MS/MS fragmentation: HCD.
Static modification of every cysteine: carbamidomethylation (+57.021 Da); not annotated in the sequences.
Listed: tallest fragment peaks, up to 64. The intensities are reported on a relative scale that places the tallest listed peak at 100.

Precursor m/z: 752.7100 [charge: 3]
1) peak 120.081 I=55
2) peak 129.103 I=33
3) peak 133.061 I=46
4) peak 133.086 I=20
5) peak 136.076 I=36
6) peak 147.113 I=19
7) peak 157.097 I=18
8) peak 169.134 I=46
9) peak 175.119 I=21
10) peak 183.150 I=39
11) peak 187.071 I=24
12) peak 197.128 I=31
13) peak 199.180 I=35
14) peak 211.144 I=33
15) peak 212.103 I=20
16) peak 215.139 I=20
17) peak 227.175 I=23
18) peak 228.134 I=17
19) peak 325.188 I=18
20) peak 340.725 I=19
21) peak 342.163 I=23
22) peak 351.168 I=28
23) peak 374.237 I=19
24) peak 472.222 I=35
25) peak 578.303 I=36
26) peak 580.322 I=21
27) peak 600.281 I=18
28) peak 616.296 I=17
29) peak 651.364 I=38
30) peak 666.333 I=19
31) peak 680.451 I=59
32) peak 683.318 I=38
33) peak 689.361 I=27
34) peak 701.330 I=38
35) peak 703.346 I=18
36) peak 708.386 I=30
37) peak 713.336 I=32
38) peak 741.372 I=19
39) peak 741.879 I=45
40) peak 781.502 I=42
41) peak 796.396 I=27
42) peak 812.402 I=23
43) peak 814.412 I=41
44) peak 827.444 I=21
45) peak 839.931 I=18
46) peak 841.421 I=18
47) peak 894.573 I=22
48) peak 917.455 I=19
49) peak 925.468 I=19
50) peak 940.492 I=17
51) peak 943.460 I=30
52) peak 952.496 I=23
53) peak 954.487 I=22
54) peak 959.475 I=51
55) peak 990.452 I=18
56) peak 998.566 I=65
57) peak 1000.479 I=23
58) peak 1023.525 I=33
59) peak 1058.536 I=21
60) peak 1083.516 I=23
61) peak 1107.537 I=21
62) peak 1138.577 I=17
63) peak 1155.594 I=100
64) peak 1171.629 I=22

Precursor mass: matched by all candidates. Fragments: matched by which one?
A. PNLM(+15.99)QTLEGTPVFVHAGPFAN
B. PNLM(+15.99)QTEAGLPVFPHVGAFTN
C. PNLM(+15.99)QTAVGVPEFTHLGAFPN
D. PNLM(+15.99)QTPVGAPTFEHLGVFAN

Final answer: A, PNLM(+15.99)QTLEGTPVFVHAGPFAN. Totals of matched b and y ions: 16 for A, 6 for B, 6 for C and 8 for D.

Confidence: secure
What each peak is:
133.061 y1+
351.168 y3+
713.336 y7+
812.402 y8+
959.475 y9+
1058.536 y10+
1155.594 y11+
578.303 y11++
212.103 b2+
325.188 b3+
472.222 b4+
600.281 b5+
701.330 b6+
814.412 b7+
943.460 b8+
1000.479 b9+
187.071 y2-NH3+
1138.577 y11-NH3+
683.318 b6-H2O+
796.396 b7-H2O+
1083.516 b10-H2O+
580.322 int. PVFVH
651.364 int. PVFVHA
120.081 immonium F